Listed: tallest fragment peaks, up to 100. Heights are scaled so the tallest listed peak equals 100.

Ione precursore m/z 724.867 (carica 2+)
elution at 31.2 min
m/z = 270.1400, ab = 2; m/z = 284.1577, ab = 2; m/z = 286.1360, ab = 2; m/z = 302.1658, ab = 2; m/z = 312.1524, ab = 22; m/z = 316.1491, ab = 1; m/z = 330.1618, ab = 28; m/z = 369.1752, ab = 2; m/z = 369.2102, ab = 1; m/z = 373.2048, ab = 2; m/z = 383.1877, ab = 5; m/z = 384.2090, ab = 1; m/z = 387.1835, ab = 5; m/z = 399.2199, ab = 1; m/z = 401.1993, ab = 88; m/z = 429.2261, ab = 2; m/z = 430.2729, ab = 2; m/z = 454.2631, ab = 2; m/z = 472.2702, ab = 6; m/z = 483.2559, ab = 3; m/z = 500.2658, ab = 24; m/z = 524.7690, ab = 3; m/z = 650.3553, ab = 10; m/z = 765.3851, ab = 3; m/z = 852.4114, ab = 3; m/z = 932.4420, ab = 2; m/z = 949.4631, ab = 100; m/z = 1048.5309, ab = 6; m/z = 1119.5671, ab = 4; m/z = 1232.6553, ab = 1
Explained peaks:
284.1577 → int VPS
302.1658 → a3
312.1524 → b3-H2O
330.1618 → b3
373.2048 → a4
383.1877 → b4-H2O
401.1993 → b4
430.2729 → y4
472.2702 → a5
500.2658 → b5
524.7690 → y10 2+
650.3553 → y6
765.3851 → y7
852.4114 → y8
932.4420 → y9-NH3
949.4631 → y9
1048.5309 → y10
1119.5671 → y11
1232.6553 → y12
Match: DTIAVPSN[Deamidated]GYAAIR
Probability: 98%
Mods: deamidation on N8
Chemical formula: C63H101N17O22
Calculated monoisotopic mass: 1447.7307 Da
Matched intensity: 93%
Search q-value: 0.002
Protein: Laccase BP76 (A0A0S3AND7)
Neutral mass: 1447.719 Da

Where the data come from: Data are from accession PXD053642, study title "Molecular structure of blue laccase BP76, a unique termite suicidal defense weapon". The sample analysed here came from Neocapritermes taracua. Enzyme used for proteolysis: trypsin. These spectra were measured on timsTOF SCP.